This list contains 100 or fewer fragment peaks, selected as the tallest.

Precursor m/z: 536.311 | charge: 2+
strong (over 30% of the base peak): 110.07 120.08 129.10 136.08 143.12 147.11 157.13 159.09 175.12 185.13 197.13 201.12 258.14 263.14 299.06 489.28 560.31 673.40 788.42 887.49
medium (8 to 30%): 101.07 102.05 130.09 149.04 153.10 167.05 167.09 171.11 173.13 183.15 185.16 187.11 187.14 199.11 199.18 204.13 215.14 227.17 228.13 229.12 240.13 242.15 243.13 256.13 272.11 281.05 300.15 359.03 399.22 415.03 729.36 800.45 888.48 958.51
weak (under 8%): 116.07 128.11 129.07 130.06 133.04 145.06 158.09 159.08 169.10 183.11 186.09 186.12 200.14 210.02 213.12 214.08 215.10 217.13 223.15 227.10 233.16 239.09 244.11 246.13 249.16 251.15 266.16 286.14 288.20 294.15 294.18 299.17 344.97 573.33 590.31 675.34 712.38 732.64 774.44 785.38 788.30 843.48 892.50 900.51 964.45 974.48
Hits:
  LAVDLASLNR	0.99
Mods: none; Theoretical neutral mass: 1070.6084 Da; Intensity explained: 27%; Bonds covered: 6 of 9
Explained peaks:
* 788.42 = y7
* 185.13 = b2
* 560.31 = y5
* 887.49 = y8
* 157.13 = a2
* 673.40 = y6
* 175.12 = y1
* 489.28 = y4
* 300.15 = internal-DLA
* 399.22 = b4
* 158.09 = y1-NH3
* 286.14 = internal-AVD

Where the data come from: The study covers Dictyostelium discoideum and Salmonella enterica subsp. enterica serovar Typhimurium str. 14028S. Peptides were generated by digestion with trypsin. The fragmentation method was HCD, and the measurements were made on Q Exactive.